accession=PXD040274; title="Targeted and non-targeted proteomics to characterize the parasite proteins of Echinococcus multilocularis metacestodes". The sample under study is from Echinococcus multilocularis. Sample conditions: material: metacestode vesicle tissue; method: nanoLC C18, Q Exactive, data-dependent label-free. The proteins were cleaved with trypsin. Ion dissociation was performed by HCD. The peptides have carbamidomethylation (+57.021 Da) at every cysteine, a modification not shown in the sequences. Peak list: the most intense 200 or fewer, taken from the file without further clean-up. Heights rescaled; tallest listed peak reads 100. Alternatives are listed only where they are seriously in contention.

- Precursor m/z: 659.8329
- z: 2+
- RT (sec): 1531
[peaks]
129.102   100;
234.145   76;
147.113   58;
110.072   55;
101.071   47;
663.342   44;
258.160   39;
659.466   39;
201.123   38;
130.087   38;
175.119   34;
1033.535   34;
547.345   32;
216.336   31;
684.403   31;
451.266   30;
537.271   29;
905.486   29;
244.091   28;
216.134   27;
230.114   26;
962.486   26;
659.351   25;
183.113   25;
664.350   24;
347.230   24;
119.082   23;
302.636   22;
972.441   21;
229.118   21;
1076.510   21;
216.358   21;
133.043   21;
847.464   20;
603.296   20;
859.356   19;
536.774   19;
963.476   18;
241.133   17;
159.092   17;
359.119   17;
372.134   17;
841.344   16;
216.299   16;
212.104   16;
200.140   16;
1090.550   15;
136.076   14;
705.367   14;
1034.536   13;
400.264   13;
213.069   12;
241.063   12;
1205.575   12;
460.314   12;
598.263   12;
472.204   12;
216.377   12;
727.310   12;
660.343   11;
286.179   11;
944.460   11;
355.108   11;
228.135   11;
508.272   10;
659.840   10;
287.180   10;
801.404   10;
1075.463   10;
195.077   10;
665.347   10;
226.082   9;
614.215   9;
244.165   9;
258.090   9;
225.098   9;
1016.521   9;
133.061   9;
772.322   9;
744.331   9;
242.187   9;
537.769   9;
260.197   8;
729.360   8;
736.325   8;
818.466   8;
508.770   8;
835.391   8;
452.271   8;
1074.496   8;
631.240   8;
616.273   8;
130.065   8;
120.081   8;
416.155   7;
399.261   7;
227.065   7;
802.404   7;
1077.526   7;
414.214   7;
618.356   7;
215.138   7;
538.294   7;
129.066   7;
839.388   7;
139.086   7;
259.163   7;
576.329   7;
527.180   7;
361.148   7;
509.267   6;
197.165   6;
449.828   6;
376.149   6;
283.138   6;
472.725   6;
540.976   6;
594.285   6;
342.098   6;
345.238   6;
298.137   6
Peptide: LDQDYHSLLSK - very strong, 99%
Modifications: none | Elemental formula: C58H91N15O20 | Monoisotopic mass: 1317.6565 Da | Precursor error: -4.0 ppm | Intensity explained: 43% | Bonds covered: 10 of 10
Annotation: 101.071: immonium Q, 110.072: immonium H, 129.102: y1-18, 130.087: y1-17, 136.076: immonium Y, 147.113: y1, 201.123: a2, 216.134: y2-18, 229.118: b2, 234.145: y2, 347.230: y3, 359.119: int DQD, 416.155: int DYH, 451.266: int HSLL, 452.271: int HSLL iso1, 460.314: y4, 472.204: b4, 536.774: y9-18^2+, 537.271: y9-17^2+, 537.769: y9-17^2+ iso1, 547.345: y5, 594.285: y10-18^2+, 603.296: y10^2+, 684.403: y6, 744.331: a6, 772.322: b6, 841.344: b7-18, 847.464: y7, 859.356: b7, 962.486: y8, 972.441: b8, 1090.550: y9, 1205.575: y10